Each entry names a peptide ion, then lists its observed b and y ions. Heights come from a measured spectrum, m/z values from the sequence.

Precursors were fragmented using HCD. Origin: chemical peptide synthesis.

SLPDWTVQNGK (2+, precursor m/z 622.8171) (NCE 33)
147.113, 23 y1+ | 201.123, 29 b2+ | 204.134, 14 y2+ | 318.177, 28 y3+ | 416.719, 3 y7++ |
446.236, 39 y4+ | 522.759, 97 y9++ | 545.304, 47 y5+ | 599.282, 7 b5+ | 646.352, 74 y6+ |
832.431, 100 y7+ | 947.458, 86 y8+ | 1044.511, 73 y9+

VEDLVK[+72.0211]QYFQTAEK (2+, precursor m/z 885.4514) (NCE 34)
147.113, 10 y1+ | 229.118, 44 b2+ | 276.155, 8 y2+ | 344.145, 100 b3+ | 347.193, 15 y3+ |
448.240, 27 y4+ | 457.229, 31 b4+ | 556.298, 6 b5+ | 576.299, 17 y5+ | 657.340, 3 y10++ |
723.367, 27 y6+ | 886.430, 38 y7+ | 1014.489, 32 y8+ | 1214.605, 55 y9+ | 1313.674, 18 y10+ |
1541.785, 4 y12+

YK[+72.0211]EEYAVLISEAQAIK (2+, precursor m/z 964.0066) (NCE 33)
147.113, 12 y1+ | 260.197, 7 y2+ | 331.234, 17 y3+ | 364.187, 100 b2+ | 459.293, 21 y4+ |
493.229, 63 b3+ | 530.330, 33 y5+ | 534.766, 2 b8++ | 591.308, 2 b9++ | 622.272, 28 b4+ |
659.372, 16 y6+ | 746.404, 65 y7+ | 785.335, 4 b5+ | 856.372, 8 b6+ | 859.488, 57 y8+ |
972.572, 73 y9+ | 1068.525, 6 b8+ | 1071.641, 46 y10+ | 1142.678, 50 y11+ | 1181.609, 13 b9+ |
1268.641, 12 b10+ | 1305.741, 37 y12+ | 1397.683, 8 b11+ | 1434.784, 19 y13+ | 1563.826, 34 y14+

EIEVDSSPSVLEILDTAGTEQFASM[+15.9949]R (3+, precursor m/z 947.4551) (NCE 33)
175.119, 13 y1+ | 243.134, 61 b2+ | 314.150, 1 y5++ | 322.154, 8 y2+ | 372.177, 40 b3+ |
409.186, 35 y3+ | 471.245, 14 b4+ | 480.223, 28 y4+ | 586.272, 10 b5+ | 627.292, 27 y5+ |
673.304, 5 b6+ | 755.350, 25 y6+ | 760.336, 10 b7+ | 884.393, 23 y7+ | 944.421, 7 b9+ |
985.441, 22 y8+ | 1042.462, 100 y9+ | 1043.489, 61 b10+ | 1113.499, 36 y10+ | 1156.573, 10 b11+ |
1214.547, 25 y11+ | 1285.616, 15 b12+ | 1329.574, 44 y12+ | 1398.700, 5 b13+ | 1442.658, 24 y13+ |
1555.742, 7 y14+ | 1684.785, 5 y15+ | 1797.869, 4 y16+

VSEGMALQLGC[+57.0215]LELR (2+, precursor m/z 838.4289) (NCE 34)
175.119, 100 y1+ | 187.108, 6 b2+ | 288.203, 48 y2+ | 316.150, 7 b3+ | 373.172, 5 b4+ |
417.246, 4 y3+ | 530.330, 3 y4+ | 690.360, 5 y5+ | 747.382, 28 y6+ | 860.466, 32 y7+ |
988.524, 31 y8+ | 1101.609, 34 y9+ | 1172.646, 33 y10+ | 1259.612, 16 b12+ | 1303.686, 5 y11+ |
1360.708, 11 y12+ | 1489.750, 6 y13+

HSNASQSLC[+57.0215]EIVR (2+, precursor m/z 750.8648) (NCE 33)
175.119, 21 y1+ | 225.098, 65 b2+ | 274.187, 4 y2+ | 339.141, 11 b3+ | 387.271, 9 y3+ |
410.178, 15 b4+ | 493.211, 1 b9++ | 497.210, 5 b5+ | 516.314, 5 y4+ | 557.733, 1 b10++ |
625.269, 4 b6+ | 676.345, 14 y5+ | 682.335, 1 y12++ | 712.301, 3 b7+ | 789.429, 12 y6+ |
825.385, 2 b8+ | 876.461, 31 y7+ | 985.416, 2 b9+ | 1004.519, 22 y8+ | 1091.551, 52 y9+ |
1114.458, 6 b10+ | 1162.589, 41 y10+ | 1227.542, 3 b11+ | 1276.631, 92 y11+ | 1326.611, 3 b12+ |
1363.663, 100 y12+

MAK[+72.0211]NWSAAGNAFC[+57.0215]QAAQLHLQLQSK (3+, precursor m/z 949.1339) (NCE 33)
147.113, 21 y1+ | 181.605, 94 y3++ | 203.085, 16 b2+ | 234.145, 25 y2+ | 362.203, 20 y3+ |
403.201, 100 b3+ | 475.287, 21 y4+ | 517.244, 23 b4+ | 603.346, 28 y5+ | 703.323, 23 b5+ |
716.430, 31 y6+ | 853.489, 42 y7+ | 966.573, 23 y8+ | 1094.632, 19 y9+ | 1165.669, 30 y10+ |
1236.706, 44 y11+ | 1321.599, 22 b12+ | 1364.765, 20 y12+

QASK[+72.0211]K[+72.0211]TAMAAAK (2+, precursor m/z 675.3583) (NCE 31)
147.113, 70 y1+ | 200.103, 39 b2+ | 218.150, 62 y2+ | 287.135, 11 b3+ | 289.187, 41 y3+ |
360.224, 46 y4+ | 430.230, 4 b7++ | 432.236, 2 y8++ | 487.251, 18 b4+ | 491.265, 19 y5+ |
495.750, 1 b8++ | 531.268, 1 b9++ | 532.294, 21 y9++ | 562.302, 40 y6+ | 575.810, 7 y10++ |
602.306, 24 b11++ | 663.349, 100 y7+ | 687.367, 2 b5+ | 788.415, 2 b6+ | 859.452, 3 b7+ |
863.466, 79 y8+ | 1061.530, 3 b9+ | 1063.582, 11 y9+ | 1132.567, 1 b10+ | 1150.614, 40 y10+ |
1203.604, 3 b11+ | 1221.651, 5 y11+

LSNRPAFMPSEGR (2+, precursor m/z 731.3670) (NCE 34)
175.119, 25 y1+ | 201.123, 7 b2+ | 232.140, 48 y2+ | 471.267, 31 b4+ | 496.237, 5 y9++ |
545.268, 22 y5+ | 574.287, 3 y10++ | 631.309, 5 y11++ | 676.308, 14 y6+ | 786.426, 9 b7+ |
823.377, 9 y7+ | 894.414, 6 y8+ | 917.466, 26 b8+ | 991.467, 100 y9+ | 1101.551, 6 b10+ |
1230.594, 30 b11+ | 1287.615, 11 b12+

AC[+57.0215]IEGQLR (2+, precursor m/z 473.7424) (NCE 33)
175.119, 30 y1+ | 232.075, 48 b2+ | 288.203, 6 y2+ | 345.159, 3 b3+ | 358.208, 1 y6++ |
416.262, 2 y3+ | 438.224, 1 y7++ | 473.283, 48 y4+ | 602.326, 86 y5+ | 715.410, 100 y6+ |
875.440, 3 y7+

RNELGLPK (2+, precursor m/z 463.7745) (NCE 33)
147.113, 23 y1+ | 244.166, 90 y2+ | 257.143, 2 b4++ | 271.151, 1 b2+ | 285.653, 1 b5++ |
357.250, 1 y3+ | 400.194, 9 b3+ | 414.271, 1 y4+ | 513.278, 3 b4+ | 527.355, 1 y5+ |
570.299, 53 b5+ | 656.398, 36 y6+ | 683.383, 100 b6+ | 770.441, 1 y7+

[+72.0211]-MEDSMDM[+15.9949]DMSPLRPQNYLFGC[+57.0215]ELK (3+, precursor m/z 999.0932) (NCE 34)
147.113, 72 y1+ | 260.197, 100 y2+ | 389.239, 25 y3+ | 606.292, 34 y5+ | 1231.055, 6 y20++

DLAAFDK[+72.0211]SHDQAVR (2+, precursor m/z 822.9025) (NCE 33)
175.119, 32 y1+ | 229.118, 100 b2+ | 274.187, 7 y2+ | 300.155, 98 b3+ | 345.224, 12 y3+ |
371.193, 33 b4+ | 406.704, 3 y7++ | 473.283, 54 y4+ | 506.762, 14 y8++ | 518.261, 4 b5+ |
564.276, 16 y9++ | 588.310, 29 y5+ | 633.288, 2 b6+ | 637.810, 29 y10++ | 673.328, 28 y11++ |
708.847, 21 y12++ | 725.369, 40 y6+ | 765.389, 4 y13++ | 812.401, 68 y7+ | 833.404, 3 b7+ |
1012.517, 50 y8+ | 1127.544, 67 y9+ | 1172.522, 7 b10+ | 1274.612, 66 y10+ | 1300.580, 2 b11+ |
1345.650, 37 y11+ | 1371.618, 2 b12+ | 1416.687, 18 y12+ | 1470.686, 2 b13+